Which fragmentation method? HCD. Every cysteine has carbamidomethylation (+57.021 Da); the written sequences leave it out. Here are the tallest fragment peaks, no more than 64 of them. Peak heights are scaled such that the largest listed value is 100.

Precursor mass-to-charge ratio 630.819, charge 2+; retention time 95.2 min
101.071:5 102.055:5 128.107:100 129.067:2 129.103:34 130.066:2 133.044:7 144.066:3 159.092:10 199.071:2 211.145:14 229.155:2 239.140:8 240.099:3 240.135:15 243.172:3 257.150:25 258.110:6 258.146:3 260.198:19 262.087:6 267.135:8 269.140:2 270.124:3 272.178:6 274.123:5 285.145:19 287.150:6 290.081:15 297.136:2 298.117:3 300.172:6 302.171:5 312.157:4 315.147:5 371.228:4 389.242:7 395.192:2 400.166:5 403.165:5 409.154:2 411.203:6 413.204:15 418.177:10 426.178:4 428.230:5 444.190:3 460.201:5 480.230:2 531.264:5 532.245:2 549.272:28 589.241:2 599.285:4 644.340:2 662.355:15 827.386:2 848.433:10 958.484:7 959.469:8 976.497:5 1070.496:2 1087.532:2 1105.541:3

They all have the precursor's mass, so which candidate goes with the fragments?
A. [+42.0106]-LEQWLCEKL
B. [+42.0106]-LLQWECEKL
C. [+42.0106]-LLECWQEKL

Pick A, [+42.0106]-LEQWLCEKL. How many b and y ions does each candidate match? 10 for A, 4 for B and 3 for C.

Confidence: very high
Annotation:
- 260.198: y2 +KL
- 389.242: y3 +E
- 549.272: y4 +C
- 662.355: y5 +L
- 848.433: y6 +W
- 976.497: y7 +Q
- 1105.541: y8 +E
- 285.145: b2 +[+42.0106]-LE
- 413.204: b3 +Q
- 599.285: b4 +W
- 243.172: y2-NH3
- 371.228: y3-H2O
- 531.264: y4-H2O
- 532.245: y4-NH3
- 644.340: y5-H2O
- 958.484: y7-H2O
- 959.469: y7-NH3
- 1087.532: y8-H2O
- 267.135: b2-H2O
- 395.192: b3-H2O
- 128.107: a1
- 257.150: a2
- 240.099: internal EQ-H2O
- 240.135: internal EK-H2O
- 258.110: internal EQ
- 258.146: internal EK
- 262.087: internal CE-CO
- 272.178: internal WL-CO
- 274.123: internal LC
- 287.150: internal QW-CO
- 290.081: internal CE
- 300.172: internal WL
- 315.147: internal QW
- 400.166: internal CEK-H2O
- 403.165: internal LCE
- 418.177: internal CEK
- 426.178: internal EQW-H2O
- 428.230: internal QWL
- 444.190: internal EQW
- 460.201: internal WLC
- 101.071: imm Q
- 102.055: imm E
- 133.044: imm C(cam)
- 159.092: imm W